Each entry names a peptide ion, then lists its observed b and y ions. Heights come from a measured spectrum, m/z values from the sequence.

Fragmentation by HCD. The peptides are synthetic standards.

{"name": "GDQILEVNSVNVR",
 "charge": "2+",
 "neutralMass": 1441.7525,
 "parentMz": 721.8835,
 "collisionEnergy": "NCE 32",
 "peak_list": [[173.056, 160, "b2"], [175.119, 110, "y1"], [274.187, 40, "y2"], [301.114, 970, "b3"], [388.230, 130, "y3"], [414.198, 300, "b4"], [487.299, 80, "y4"], [527.282, 60, "b5"], [574.331, 150, "y5"], [656.325, 40, "b6"], [688.374, 520, "y6"], [755.393, 20, "b7"], [787.442, 580, "y7"], [916.485, 910, "y8"], [1029.569, 1000, "y9"], [1142.653, 170, "y10"]]}

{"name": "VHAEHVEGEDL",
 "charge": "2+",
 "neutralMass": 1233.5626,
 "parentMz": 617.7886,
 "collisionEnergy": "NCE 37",
 "peak_list": [[132.102, 320, "y1"], [237.135, 1000, "b2"], [247.129, 430, "y2"], [287.640, 280, "b5^2"], [308.172, 190, "b3"], [337.174, 100, "b6^2"], [401.696, 190, "b7^2"], [430.206, 150, "b8^2"], [437.214, 500, "b4"], [494.728, 60, "b9^2"], [552.241, 180, "b10^2"], [568.254, 40, "y10^2"], [574.273, 850, "b5"], [673.342, 250, "b6"], [798.363, 80, "y7"], [802.384, 140, "b7"], [859.406, 100, "b8"], [988.448, 60, "b9"], [998.443, 120, "y9"], [1103.475, 110, "b10"]]}

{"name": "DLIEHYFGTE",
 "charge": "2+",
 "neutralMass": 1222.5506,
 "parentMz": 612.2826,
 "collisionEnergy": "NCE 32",
 "peak_list": [[148.060, 1000, "y1"], [229.118, 640, "b2"], [249.108, 430, "y2"], [306.130, 60, "y3"], [342.202, 100, "b3"], [608.304, 320, "b5"], [616.261, 60, "y5"], [771.367, 310, "b6"], [882.363, 90, "y7"], [918.436, 160, "b7"], [975.457, 210, "b8"], [995.447, 190, "y8"], [1076.505, 50, "b9"]]}

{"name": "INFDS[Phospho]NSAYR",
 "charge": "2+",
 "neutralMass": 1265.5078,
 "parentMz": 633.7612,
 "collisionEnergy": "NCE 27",
 "peak_list": [[175.119, 150, "y1"], [228.134, 940, "b2"], [338.182, 100, "y2"], [375.203, 100, "b3"], [409.219, 130, "y3"], [490.230, 80, "b4"], [520.198, 140, "y8^2"], [577.219, 120, "y9^2"], [777.293, 410, "y6"], [892.320, 600, "y7"], [1039.388, 1000, "y8"], [1153.431, 330, "y9"]]}

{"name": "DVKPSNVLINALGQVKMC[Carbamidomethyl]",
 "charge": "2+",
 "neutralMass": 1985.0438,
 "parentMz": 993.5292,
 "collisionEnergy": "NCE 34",
 "peak_list": [[179.048, 615, "y1"], [215.103, 66, "b2"], [310.089, 231, "y2"], [343.198, 99, "b3"], [438.184, 1000, "y3"], [440.250, 66, "b4"], [537.252, 297, "y4"], [540.806, 77, "b10^2"], [576.325, 187, "b11^2"], [641.325, 77, "b6"], [722.332, 363, "y6"], [740.394, 165, "b7"], [822.434, 66, "y15^2"], [835.416, 176, "y7"], [853.478, 143, "b8"], [886.482, 110, "y16^2"], [904.509, 143, "b17^2"], [906.454, 209, "y8"], [936.016, 143, "y17^2"], [966.562, 121, "b9"], [1020.497, 439, "y9"], [1080.605, 88, "b10"], [1133.581, 264, "y10"], [1151.642, 99, "b11"], [1246.665, 275, "y11"], [1264.726, 99, "b12"], [1345.733, 132, "y12"], [1449.806, 110, "b14"], [1459.776, 66, "y13"], [1546.808, 77, "y14"], [1643.861, 648, "y15"]]}